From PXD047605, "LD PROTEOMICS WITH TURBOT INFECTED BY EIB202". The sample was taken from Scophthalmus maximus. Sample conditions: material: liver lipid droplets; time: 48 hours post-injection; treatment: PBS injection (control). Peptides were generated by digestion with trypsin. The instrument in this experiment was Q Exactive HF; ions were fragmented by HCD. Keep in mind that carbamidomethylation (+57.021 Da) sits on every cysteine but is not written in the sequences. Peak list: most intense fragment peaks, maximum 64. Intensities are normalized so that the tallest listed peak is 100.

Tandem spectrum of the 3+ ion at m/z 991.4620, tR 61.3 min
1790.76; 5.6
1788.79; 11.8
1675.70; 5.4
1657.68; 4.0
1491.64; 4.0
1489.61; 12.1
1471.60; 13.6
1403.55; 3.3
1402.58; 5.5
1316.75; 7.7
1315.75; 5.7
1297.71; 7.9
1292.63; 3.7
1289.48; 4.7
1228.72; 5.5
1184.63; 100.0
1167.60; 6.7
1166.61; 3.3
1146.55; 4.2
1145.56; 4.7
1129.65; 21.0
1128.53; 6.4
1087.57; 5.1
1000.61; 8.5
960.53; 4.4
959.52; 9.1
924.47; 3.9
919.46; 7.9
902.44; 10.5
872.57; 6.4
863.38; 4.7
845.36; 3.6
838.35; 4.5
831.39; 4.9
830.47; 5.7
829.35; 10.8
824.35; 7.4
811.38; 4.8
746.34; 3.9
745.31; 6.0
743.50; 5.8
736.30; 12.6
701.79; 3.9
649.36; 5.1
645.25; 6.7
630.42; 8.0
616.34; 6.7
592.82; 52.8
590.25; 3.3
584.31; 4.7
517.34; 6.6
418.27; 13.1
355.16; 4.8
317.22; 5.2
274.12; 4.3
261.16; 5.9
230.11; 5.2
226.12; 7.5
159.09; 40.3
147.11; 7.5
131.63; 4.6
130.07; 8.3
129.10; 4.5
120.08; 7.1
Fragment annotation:
129.10,y1-H2O
147.11,y1
159.09,immonium W
226.12,PQ internal
261.16,y2
274.12,SW internal
355.16,PQE internal
584.31,y10-NH3²⁺
592.82,y10²⁺
616.34,y5
645.25,b12²⁺
649.36,y11²⁺
701.79,b13²⁺
736.30,b14-H2O²⁺
745.31,b14²⁺
829.35,b15-H2O²⁺
830.47,y7
838.35,b15²⁺
845.36,b8
959.52,y8
1087.57,y9
1166.61,y10-H2O
1167.60,y10-NH3
1184.63,y10
1289.48,b12
1297.71,y11
1402.58,b13
1471.60,b14-H2O
1489.61,b14
1657.68,b15-H2O
1675.70,b15
1788.79,b16
Candidate peptides:
- VEM(ox)GTSSHN(deam)DVDLSWIPQETLNQINK	moderate, 80%
Observed mass: 2971.364 Da